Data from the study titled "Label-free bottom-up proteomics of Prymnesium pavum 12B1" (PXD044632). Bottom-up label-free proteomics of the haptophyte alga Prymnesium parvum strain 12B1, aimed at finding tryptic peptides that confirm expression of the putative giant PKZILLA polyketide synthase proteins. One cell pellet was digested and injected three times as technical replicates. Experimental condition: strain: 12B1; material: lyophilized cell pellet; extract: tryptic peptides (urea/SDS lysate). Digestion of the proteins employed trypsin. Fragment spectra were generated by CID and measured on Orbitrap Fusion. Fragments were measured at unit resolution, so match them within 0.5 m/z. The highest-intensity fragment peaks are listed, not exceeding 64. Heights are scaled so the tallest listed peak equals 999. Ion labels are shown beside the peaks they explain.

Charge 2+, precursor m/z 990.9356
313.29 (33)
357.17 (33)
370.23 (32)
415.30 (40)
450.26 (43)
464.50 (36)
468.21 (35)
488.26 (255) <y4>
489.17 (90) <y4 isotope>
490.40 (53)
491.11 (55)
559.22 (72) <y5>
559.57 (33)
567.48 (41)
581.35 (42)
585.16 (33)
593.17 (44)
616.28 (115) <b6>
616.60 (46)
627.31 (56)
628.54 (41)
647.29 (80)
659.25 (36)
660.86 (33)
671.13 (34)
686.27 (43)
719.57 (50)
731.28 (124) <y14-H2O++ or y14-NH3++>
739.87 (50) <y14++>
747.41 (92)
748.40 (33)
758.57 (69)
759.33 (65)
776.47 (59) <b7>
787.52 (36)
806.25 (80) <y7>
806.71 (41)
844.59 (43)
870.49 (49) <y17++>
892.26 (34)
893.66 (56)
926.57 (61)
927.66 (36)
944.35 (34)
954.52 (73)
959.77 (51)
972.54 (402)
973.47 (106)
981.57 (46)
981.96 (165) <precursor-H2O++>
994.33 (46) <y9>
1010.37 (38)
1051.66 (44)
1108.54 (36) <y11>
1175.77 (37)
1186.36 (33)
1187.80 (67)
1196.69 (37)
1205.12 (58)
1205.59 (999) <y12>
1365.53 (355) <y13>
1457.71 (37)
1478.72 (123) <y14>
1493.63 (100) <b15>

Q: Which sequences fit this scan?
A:
1. QISSSLC(+57.02)PGGTSSC(+57.02)APESR | secure, 99%

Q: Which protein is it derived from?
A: Calmodulin (AB1Y20_006987, A0AB34IZV6), residues 146 to 164.

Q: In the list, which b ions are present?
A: b6, b7 and b15.

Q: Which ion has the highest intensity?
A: The annotation at m/z 1205.59 is y12, which stands for the last 12 residues (PGGTSSCAPESR), charge 1+.